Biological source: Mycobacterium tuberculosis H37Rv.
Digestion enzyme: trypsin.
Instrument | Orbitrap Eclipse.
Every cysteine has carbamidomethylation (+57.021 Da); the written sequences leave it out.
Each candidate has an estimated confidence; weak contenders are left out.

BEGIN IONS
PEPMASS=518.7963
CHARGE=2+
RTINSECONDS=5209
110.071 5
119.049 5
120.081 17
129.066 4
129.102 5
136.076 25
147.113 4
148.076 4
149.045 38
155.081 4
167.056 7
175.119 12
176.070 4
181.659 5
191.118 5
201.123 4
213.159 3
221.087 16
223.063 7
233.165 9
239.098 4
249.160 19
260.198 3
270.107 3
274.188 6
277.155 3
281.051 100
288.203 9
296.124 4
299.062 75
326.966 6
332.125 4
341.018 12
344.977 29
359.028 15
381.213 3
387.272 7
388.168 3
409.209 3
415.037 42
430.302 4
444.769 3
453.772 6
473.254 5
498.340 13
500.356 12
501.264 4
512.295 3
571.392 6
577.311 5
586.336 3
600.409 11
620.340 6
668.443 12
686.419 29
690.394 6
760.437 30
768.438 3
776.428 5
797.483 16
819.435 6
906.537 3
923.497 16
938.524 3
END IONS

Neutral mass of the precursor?
1035.578 Da [(m/z − 1.00728) × 2].

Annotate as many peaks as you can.
147.113 (y(1)), 260.198 (y(2)), 430.302 (y(4)), 600.409 (y(6)), 760.437 (y(7)), 923.497 (y(8)), 277.155 (b(2)), 129.102 (y(1)-18), 249.160 (a(2)), 136.076 (imm Y)

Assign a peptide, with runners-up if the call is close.
IYCGLGLLK (firm, 99%)

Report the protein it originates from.
ESX-3 secretion system protein EccA3 (eccA3, P9WPI3), residues 401 to 409.

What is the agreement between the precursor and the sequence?
The calculated value is m/z 518.7966, and the resulting error is -0.6 ppm.

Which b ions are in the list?
b2.